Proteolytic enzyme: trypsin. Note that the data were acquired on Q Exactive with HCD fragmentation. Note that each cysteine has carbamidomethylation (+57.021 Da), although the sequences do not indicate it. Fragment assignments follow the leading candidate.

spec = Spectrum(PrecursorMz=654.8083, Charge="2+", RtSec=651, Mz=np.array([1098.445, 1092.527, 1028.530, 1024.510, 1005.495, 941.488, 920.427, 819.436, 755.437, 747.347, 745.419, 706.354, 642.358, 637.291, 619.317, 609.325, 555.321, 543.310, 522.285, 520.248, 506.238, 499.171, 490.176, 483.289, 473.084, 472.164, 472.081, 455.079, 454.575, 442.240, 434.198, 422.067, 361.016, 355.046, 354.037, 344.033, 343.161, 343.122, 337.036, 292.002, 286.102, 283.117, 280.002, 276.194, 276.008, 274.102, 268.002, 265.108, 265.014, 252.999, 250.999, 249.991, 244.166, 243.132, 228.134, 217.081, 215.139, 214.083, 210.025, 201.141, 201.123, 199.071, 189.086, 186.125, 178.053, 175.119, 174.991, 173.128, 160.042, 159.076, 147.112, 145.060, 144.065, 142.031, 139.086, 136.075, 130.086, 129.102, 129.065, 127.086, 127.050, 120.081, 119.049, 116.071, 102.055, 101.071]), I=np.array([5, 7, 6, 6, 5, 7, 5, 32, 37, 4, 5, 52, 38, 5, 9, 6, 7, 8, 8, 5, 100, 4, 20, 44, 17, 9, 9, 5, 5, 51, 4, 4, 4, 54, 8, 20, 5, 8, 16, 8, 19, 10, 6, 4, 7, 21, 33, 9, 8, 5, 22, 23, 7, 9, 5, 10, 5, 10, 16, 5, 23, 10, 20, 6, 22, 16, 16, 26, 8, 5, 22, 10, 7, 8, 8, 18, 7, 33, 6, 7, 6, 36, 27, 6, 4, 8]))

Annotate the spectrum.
{"y1": 175.119, "y4": 506.238, "y5": 619.317, "y6": 706.354, "y7": 819.436, "y9": 1005.495, "y10": 1092.527, "b2": 217.081, "b5": 490.176, "y4-CH4SO": 442.240, "y5-CH4SO": 555.321, "y6-CH4SO": 642.358, "y7-CH4SO": 755.437, "y10-CH4SO": 1028.530, "b2-H2O": 199.071, "b3-H2O": 286.102, "b4-H2O": 343.122, "b5-H2O": 472.164, "a2": 189.086, "int. SGE": 274.102, "immonium E": 102.055}

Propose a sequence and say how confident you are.
DTSGELSIPSM(ox)R
ID confidence: confident

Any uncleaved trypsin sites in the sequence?
None were missed.

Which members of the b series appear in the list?
b2 and b5.

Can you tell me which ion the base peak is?
The ion at m/z 506.238 is y4, corresponding to the last 4 residues (PSMR), charge 1+.

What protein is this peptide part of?
Uncharacterized protein (DDB_G0270390, Q55BS3, Dictyostelium discoideum), residues 385 to 396.